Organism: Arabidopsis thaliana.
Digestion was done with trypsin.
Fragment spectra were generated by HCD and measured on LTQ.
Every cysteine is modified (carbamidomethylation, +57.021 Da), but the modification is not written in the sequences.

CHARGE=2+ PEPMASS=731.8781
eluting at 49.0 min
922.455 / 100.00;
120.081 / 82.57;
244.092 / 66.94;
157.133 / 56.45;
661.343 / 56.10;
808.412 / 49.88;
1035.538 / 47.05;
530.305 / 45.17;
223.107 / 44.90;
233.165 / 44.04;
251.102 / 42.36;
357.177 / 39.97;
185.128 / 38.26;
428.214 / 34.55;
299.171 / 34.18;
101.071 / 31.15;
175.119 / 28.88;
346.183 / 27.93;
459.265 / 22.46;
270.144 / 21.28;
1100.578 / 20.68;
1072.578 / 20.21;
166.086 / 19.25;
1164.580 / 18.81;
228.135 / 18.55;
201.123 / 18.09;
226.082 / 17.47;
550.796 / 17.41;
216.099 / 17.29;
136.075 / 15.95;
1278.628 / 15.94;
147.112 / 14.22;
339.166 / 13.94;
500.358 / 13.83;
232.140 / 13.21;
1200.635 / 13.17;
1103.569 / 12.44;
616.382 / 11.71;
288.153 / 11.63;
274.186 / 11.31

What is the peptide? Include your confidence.
ALNELNFMALNGR
Chance of being right: 0.99

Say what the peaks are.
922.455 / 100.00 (y8);
120.081 / 82.57 (F immonium);
244.092 / 66.94 (internal NE);
157.133 / 56.45 (a2);
661.343 / 56.10 (y6);
808.412 / 49.88 (y7);
1035.538 / 47.05 (y9);
530.305 / 45.17 (y5);
223.107 / 44.90 (unknown);
233.165 / 44.04 (unknown);
251.102 / 42.36 (unknown);
357.177 / 39.97 (internal LNE);
185.128 / 38.26 (b2);
428.214 / 34.55 (b4);
299.171 / 34.18 (b3);
101.071 / 31.15 (unknown);
175.119 / 28.88 (y1);
346.183 / 27.93 (y3);
459.265 / 22.46 (y4);
270.144 / 21.28 (unknown);
1100.578 / 20.68 (unknown);
1072.578 / 20.21 (unknown);
166.086 / 19.25 (unknown);
1164.580 / 18.81 (y10);
228.135 / 18.55 (internal LN);
201.123 / 18.09 (unknown);
226.082 / 17.47 (internal NE-H2O);
550.796 / 17.41 (unknown);
216.099 / 17.29 (internal NE-CO);
136.075 / 15.95 (unknown);
1278.628 / 15.94 (y11);
147.112 / 14.22 (unknown);
339.166 / 13.94 (internal LNE-H2O);
500.358 / 13.83 (unknown);
232.140 / 13.21 (y2);
1200.635 / 13.17 (unknown);
1103.569 / 12.44 (unknown);
616.382 / 11.71 (unknown);
288.153 / 11.63 (unknown);
274.186 / 11.31 (unknown)

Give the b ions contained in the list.
b2, b3 and b4.

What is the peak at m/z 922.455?
m/z 922.455 is y8: the last 8 residues (NFMALNGR), charge 1+.

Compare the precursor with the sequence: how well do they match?
m/z calculated: 731.8772. Resulting error: +1.2 ppm.